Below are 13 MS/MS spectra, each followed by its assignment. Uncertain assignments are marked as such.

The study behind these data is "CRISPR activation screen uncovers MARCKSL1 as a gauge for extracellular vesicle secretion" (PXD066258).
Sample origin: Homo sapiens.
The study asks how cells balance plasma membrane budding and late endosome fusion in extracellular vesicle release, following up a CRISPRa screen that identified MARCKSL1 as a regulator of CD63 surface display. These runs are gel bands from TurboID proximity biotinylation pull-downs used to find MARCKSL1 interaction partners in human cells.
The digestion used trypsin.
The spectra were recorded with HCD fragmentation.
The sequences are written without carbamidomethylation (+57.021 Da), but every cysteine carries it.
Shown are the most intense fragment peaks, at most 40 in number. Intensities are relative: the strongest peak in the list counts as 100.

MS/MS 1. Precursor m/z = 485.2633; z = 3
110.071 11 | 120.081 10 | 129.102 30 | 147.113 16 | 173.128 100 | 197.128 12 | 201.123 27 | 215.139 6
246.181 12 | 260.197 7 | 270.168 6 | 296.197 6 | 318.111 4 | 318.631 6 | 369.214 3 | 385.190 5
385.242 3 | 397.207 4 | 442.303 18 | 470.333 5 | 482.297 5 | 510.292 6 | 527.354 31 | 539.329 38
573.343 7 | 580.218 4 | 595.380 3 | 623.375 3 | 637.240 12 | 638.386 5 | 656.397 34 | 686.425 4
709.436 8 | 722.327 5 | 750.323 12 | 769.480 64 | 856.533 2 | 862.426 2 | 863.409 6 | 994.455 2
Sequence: unknown
Precursor neutral mass: 1452.768 Da

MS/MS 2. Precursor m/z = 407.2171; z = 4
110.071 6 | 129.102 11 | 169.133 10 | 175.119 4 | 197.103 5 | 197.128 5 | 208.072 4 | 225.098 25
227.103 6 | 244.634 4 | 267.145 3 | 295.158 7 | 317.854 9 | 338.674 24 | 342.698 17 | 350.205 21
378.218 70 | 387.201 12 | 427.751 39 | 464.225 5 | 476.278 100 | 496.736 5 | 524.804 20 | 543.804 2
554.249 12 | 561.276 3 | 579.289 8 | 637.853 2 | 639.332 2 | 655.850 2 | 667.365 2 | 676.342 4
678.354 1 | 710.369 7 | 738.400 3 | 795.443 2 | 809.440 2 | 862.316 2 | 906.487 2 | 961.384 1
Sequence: unidentified
Precursor neutral mass: 1624.839 Da

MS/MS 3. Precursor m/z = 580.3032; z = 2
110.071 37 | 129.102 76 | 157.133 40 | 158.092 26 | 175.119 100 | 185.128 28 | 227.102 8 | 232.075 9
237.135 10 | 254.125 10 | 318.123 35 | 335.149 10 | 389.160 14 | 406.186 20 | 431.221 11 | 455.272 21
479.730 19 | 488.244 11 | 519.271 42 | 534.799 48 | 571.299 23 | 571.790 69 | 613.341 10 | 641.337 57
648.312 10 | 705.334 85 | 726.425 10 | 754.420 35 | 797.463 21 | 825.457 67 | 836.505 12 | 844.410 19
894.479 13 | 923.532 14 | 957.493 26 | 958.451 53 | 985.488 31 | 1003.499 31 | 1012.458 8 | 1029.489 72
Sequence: ERQGLLGACR
ID confidence: about even
Precursor neutral mass: 1158.592 Da
Peak identities: {"y1": 175.119, "y2": 335.149, "y3": 406.186, "b7": 754.420, "b8": 825.457, "b9": 985.488, "y1-NH3": 158.092, "y2-NH3": 318.123, "y3-NH3": 389.160, "a7": 726.425, "a8": 797.463, "a9": 957.493, "precursor-H2O^2": 571.299, "precursor-NH3^2": 571.790, "int. RQGL": 455.272}

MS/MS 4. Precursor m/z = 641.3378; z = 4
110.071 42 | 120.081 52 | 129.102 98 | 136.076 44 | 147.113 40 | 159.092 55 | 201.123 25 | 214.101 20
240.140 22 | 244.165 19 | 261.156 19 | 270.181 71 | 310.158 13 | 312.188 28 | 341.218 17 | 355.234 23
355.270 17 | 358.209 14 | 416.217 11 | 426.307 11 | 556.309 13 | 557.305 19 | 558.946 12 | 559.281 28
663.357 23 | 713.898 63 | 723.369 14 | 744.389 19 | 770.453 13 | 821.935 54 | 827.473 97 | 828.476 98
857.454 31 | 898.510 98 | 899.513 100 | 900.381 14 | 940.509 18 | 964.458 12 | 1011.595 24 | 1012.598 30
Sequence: no reliable match
Precursor neutral mass: 2561.322 Da

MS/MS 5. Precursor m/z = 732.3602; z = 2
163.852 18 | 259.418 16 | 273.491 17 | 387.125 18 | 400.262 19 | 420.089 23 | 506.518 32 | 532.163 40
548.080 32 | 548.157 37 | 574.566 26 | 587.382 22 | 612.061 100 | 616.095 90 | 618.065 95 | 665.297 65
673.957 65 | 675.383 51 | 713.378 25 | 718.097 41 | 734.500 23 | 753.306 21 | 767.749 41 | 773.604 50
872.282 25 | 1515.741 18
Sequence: no reliable match
Precursor neutral mass: 1462.706 Da

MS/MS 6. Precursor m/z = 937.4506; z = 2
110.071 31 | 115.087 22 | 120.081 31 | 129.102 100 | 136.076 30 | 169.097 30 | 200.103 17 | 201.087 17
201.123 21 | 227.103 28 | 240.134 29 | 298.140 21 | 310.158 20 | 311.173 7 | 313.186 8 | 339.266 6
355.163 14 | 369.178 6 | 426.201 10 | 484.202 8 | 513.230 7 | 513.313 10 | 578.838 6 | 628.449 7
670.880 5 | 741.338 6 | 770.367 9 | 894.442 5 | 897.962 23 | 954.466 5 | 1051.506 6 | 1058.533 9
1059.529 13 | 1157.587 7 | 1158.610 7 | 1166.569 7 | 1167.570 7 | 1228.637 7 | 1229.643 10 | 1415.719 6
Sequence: ELGCWAVEEMGVPVAAR
ID confidence: more likely than not
Precursor neutral mass: 1872.887 Da
Peak identities: {"y5": 513.313, "y10": 1058.533, "y11": 1157.587, "y12": 1228.637, "y12 M+1": 1229.643}

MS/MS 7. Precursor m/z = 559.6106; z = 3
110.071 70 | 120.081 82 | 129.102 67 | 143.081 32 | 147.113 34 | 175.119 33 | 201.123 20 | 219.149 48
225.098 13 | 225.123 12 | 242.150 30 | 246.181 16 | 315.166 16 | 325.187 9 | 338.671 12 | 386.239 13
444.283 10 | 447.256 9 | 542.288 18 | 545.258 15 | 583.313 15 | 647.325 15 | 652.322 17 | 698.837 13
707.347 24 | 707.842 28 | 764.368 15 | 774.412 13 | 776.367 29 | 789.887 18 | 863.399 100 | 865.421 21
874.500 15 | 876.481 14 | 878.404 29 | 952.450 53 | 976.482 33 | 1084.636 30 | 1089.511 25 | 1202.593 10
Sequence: none found
Precursor neutral mass: 1675.810 Da

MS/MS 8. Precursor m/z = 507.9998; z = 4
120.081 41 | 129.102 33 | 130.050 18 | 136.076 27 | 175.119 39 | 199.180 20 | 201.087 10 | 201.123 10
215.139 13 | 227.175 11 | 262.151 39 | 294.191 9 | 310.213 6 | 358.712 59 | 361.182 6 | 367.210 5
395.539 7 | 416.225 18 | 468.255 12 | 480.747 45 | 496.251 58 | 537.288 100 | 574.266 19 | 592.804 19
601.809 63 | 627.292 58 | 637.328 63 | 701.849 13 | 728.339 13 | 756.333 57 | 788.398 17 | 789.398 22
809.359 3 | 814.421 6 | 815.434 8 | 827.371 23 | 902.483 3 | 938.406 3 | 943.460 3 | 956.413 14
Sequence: HCQPAPLRLESM[Oxidation]SLMSR
ID confidence: about even
Not ruled out: HCQPAPLRLESMSLM[Oxidation]SR (less likely)
Localization is not certain.
Precursor neutral mass: 2027.970 Da
Peak identities, assuming the first: {"y1": 175.119, "y2": 262.151, "y7": 827.371, "y8": 956.413, "b8^2": 480.747, "b9^2": 537.288, "b10^2": 601.809, "y7-H2O": 809.359, "y8-H2O": 938.406, "b8-NH3": 943.460, "b10-H2O^2": 592.804}

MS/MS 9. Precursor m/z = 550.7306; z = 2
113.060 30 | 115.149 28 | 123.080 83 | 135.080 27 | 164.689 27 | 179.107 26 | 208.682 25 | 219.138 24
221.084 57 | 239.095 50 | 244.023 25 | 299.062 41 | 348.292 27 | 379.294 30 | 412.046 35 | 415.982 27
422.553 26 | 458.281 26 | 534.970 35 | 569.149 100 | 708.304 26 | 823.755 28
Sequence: unknown
Precursor neutral mass: 1099.447 Da

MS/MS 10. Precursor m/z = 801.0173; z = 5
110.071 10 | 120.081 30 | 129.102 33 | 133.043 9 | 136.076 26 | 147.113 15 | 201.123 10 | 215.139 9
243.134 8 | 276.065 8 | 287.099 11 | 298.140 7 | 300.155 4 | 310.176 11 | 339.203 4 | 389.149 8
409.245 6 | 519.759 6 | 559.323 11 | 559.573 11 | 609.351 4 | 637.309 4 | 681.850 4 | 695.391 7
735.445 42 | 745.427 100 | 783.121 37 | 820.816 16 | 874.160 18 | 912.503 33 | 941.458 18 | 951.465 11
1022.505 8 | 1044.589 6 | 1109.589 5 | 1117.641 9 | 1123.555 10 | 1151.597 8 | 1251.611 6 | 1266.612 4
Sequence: unidentified
Precursor neutral mass: 4000.050 Da

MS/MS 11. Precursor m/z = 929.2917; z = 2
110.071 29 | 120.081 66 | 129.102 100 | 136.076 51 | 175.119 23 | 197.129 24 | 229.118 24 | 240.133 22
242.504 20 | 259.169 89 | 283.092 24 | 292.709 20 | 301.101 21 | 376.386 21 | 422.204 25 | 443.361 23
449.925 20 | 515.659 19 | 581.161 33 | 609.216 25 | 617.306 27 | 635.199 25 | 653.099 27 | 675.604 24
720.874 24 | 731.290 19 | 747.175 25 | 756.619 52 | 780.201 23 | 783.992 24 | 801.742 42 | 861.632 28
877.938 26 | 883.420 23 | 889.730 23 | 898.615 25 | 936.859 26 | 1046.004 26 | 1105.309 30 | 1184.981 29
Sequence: none found
Precursor neutral mass: 1856.569 Da

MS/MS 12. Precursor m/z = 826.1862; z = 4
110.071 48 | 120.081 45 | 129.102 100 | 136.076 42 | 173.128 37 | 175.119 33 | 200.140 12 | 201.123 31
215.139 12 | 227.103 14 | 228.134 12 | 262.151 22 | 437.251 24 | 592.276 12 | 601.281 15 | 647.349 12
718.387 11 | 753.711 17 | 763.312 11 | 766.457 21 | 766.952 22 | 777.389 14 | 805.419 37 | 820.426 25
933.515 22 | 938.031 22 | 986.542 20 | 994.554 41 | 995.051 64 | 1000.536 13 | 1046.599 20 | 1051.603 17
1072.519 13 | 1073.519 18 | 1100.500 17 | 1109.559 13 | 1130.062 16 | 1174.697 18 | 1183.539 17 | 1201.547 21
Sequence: unassigned
Precursor neutral mass: 3300.716 Da

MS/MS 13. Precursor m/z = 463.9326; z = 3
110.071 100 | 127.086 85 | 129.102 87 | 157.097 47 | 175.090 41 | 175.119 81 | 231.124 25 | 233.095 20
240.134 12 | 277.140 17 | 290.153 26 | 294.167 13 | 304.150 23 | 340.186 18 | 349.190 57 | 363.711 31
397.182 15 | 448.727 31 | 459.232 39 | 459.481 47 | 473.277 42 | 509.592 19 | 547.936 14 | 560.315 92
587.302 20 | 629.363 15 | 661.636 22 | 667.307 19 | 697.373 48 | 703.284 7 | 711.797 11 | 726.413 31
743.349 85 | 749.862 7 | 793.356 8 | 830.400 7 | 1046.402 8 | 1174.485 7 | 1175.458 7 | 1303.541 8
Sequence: no reliable match
Precursor neutral mass: 1388.776 Da